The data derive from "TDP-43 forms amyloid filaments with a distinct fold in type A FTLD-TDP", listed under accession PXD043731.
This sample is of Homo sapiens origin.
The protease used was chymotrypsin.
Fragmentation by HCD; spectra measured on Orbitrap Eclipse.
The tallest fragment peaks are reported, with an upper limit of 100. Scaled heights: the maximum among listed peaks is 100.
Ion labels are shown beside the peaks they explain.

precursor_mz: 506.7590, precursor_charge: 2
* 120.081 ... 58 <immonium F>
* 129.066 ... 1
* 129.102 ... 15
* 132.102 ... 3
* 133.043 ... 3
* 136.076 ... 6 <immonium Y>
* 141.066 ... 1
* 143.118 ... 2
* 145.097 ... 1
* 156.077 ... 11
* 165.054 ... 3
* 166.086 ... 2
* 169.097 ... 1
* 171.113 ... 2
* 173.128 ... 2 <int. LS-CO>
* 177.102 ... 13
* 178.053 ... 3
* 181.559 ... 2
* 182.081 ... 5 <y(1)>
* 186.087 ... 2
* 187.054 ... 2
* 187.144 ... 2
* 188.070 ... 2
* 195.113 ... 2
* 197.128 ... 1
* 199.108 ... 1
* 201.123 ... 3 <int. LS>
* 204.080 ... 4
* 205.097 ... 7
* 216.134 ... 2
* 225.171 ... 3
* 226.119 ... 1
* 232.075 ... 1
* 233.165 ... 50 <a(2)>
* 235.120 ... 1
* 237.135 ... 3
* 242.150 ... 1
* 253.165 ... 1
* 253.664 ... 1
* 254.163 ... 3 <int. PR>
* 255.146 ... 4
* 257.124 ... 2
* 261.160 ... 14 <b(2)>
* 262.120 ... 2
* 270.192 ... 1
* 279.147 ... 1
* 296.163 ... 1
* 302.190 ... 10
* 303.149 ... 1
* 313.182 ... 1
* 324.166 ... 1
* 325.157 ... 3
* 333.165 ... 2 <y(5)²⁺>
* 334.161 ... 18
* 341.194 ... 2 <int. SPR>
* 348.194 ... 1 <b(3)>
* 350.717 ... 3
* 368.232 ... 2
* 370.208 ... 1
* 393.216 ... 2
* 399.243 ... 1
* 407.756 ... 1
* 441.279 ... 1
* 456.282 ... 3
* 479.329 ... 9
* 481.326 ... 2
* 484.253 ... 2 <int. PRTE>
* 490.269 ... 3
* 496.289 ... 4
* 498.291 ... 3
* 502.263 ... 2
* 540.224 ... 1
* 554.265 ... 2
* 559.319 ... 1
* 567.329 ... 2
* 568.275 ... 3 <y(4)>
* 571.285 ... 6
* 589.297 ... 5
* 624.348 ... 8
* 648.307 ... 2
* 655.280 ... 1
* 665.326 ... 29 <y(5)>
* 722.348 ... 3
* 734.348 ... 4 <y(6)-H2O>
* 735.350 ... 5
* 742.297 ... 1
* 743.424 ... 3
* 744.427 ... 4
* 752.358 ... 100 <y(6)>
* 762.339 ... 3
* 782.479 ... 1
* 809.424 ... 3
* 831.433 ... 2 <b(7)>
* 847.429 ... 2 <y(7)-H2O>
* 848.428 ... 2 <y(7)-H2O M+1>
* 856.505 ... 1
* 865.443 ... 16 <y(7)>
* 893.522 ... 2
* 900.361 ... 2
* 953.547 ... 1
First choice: FLSPRTEY (99%)
Modified residues: none
Calculated mass: 1011.5025 Da
Explained intensity: 56%
Order not shown by the fragments: R5-E7